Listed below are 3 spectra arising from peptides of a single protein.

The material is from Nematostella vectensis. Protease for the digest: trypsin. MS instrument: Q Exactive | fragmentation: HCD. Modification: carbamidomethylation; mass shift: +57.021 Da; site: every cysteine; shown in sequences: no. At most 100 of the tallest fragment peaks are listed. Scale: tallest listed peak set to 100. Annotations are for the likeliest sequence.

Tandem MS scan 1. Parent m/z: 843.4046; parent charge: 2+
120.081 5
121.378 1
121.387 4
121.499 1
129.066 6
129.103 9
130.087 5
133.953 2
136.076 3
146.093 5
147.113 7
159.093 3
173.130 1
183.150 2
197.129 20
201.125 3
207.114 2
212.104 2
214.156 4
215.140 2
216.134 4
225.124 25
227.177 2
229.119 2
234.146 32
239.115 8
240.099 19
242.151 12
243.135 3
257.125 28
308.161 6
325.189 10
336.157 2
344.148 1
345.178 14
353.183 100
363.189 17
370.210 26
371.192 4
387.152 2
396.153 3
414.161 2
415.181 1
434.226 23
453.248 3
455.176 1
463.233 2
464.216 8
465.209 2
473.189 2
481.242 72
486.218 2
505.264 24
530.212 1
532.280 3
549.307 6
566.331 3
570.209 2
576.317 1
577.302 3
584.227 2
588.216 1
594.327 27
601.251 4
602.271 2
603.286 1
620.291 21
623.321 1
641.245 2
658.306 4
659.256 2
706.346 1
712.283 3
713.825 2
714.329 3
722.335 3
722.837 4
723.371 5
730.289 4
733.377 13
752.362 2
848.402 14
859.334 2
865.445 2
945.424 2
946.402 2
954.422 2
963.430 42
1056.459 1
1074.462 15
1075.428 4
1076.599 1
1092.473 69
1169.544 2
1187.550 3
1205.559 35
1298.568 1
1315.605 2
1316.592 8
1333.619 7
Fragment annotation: y1 at 147.113 | y2 at 234.146 | y3 at 363.189 | y4 at 434.226 | y5 at 505.264 | y6 at 620.291 | y7 at 733.377 | y8 at 848.402 | y9 at 963.430 | y10 at 1092.473 | y11 at 1205.559 | y11^2 at 603.286 | y12 at 1333.619 | b2 at 225.124 | b3 at 353.183 | b4 at 481.242 | b5 at 594.327 | b6 at 723.371 | y1-18 at 129.103 | y1-17 at 130.087 | y2-18 at 216.134 | y3-18 at 345.178 | y9-18 at 945.424 | y9-17 at 946.402 | y10-18 at 1074.462 | y11-18 at 1187.550 | y12-18 at 1315.605 | y12-17 at 1316.592 | y12-18^2 at 658.306 | y13-18^2 at 722.335 | b2-18 at 207.114 | b3-17 at 336.157 | b4-18 at 463.233 | b4-17 at 464.216 | b5-18 at 576.317 | b5-17 at 577.302 | b6-17 at 706.346 | a2 at 197.129 | a3 at 325.189 | a4 at 453.248 | a5 at 566.331 | DL-28 internal at 201.125 | LQ-28 internal at 214.156 | LE-28 internal at 215.140 | DL internal at 229.119 | LQ internal at 242.151 | LE internal at 243.135 | QQ internal at 257.125 | DDL internal at 344.148 | LQQ internal at 370.210 | QLE internal at 371.192 | DAAE internal at 387.152 | DLDA internal at 415.181 | LEDD internal at 473.189 | QLED internal at 486.218 | y13-18^2 isotope at 722.837
ID: (pyro)-QLQQLEDDLDAAESK [0.99]

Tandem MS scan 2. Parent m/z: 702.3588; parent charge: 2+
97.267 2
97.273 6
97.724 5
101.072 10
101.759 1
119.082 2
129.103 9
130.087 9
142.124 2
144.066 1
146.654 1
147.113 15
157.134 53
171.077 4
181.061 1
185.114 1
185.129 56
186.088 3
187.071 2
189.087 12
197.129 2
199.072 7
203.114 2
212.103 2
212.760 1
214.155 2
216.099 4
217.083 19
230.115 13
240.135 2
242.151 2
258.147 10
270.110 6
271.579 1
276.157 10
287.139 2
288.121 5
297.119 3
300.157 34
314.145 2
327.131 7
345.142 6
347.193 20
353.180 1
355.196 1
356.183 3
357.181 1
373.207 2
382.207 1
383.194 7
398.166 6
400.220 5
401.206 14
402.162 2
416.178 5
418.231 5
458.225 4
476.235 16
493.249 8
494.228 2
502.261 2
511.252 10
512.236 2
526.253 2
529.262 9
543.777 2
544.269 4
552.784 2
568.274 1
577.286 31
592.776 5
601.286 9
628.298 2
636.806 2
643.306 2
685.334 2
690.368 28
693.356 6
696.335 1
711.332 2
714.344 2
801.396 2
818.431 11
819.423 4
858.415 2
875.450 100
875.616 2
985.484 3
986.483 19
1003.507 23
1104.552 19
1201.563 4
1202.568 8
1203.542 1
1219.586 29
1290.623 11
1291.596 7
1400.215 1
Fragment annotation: y1 at 147.113 | y2 at 276.157 | y3 at 347.193 | y4 at 476.235 | y5 at 577.286 | y6 at 690.368 | y7 at 818.431 | y8 at 875.450 | y9 at 1003.507 | y9^2 at 502.261 | y10 at 1104.552 | y10^2 at 552.784 | y11 at 1219.586 | y12 at 1290.623 | b2 at 185.129 | b3 at 300.157 | b4 at 401.206 | b5 at 529.262 | b7 at 714.344 | y1-18 at 129.103 | y1-17 at 130.087 | y2-18 at 258.147 | y4-18 at 458.225 | y7-17 at 801.396 | y8-17 at 858.415 | y9-17 at 986.483 | y9-18^2 at 493.249 | y10-18^2 at 543.777 | y10-17^2 at 544.269 | y11-18 at 1201.563 | y11-17 at 1202.568 | y11-18^2 at 601.286 | y12-18^2 at 636.806 | b4-18 at 383.194 | b5-18 at 511.252 | b5-17 at 512.236 | b6-18 at 568.274 | b7-18 at 696.335 | a2 at 157.134 | a4 at 373.207 | p-18^2 at 693.356 | QG internal at 186.088 | AD internal at 187.071 | DT-28 internal at 189.087 | DT-18 internal at 199.072 | TQ-18 internal at 212.103 | QL-28 internal at 214.155 | DT internal at 217.083 | TQ internal at 230.115 | QL internal at 242.151 | ADT-18 internal at 270.110 | ADT internal at 288.121 | QGQ internal at 314.145 | DTQ-18 internal at 327.131 | DTQ internal at 345.142 | GQLT internal at 400.220 | DTQG internal at 402.162 | ADTQ internal at 416.178 | Q immonium at 101.072
ID: LADTQGQLTEAEK [0.99]

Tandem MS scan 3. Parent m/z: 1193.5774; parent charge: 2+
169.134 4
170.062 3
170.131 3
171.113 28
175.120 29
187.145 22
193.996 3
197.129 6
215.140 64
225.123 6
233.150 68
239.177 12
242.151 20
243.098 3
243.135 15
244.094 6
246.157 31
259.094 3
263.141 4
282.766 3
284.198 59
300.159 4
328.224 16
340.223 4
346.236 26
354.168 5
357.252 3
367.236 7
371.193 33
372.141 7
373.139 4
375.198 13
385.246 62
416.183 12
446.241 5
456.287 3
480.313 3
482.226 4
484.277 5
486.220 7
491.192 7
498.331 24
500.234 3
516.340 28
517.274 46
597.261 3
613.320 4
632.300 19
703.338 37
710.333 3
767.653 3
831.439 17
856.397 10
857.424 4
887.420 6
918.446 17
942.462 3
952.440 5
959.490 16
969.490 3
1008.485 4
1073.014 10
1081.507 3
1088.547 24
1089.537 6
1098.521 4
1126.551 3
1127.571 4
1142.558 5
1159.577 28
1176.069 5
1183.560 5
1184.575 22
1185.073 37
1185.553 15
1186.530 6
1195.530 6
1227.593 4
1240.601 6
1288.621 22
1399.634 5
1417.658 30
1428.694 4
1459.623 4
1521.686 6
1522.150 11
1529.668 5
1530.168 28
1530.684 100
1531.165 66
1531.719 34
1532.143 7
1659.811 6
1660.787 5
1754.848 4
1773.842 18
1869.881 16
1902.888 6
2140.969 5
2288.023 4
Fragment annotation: y1 at 175.120 | y2 at 246.157 | y3 at 375.198 | y4 at 446.241 | y5 at 517.274 | y6 at 632.300 | y7 at 703.338 | y8 at 831.439 | y9 at 959.490 | y10 at 1088.547 | y11 at 1159.577 | y12 at 1288.621 | y13 at 1417.658 | y15 at 1659.811 | y16 at 1773.842 | y16^2 at 887.420 | y17 at 1902.888 | y18^2 at 1008.485 | y19^2 at 1073.014 | b2 at 242.151 | b3 at 371.193 | b4 at 484.277 | b5 at 613.320 | b7 at 856.397 | b8 at 969.490 | b9 at 1098.521 | b10 at 1227.593 | b15 at 1754.848 | b16 at 1869.881 | b19 at 2140.969 | y9-17 at 942.462 | y11-17 at 1142.558 | y13-18 at 1399.634 | b2-17 at 225.123 | b3-17 at 354.168 | b6-17 at 710.333 | b9-17 at 1081.507 | p-18^2 at 1184.575 | p-17^2 at 1185.073 | ENE internal at 373.139 | ELEN internal at 486.220 | QELE internal at 500.234
ID: LQELENELEEAEQKADAAEAR [0.99]

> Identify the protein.
Tropomyosin (NEMVEDRAFT_v1g237239, Q6S5G5).

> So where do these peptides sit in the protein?
QLQQLEDDLDAAESK (49-63), LADTQGQLTEAEK (64-76), LQELENELEEAEQKADAAEAR (127-147).

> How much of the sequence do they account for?
covered=49; length=242 residues; coverage=20%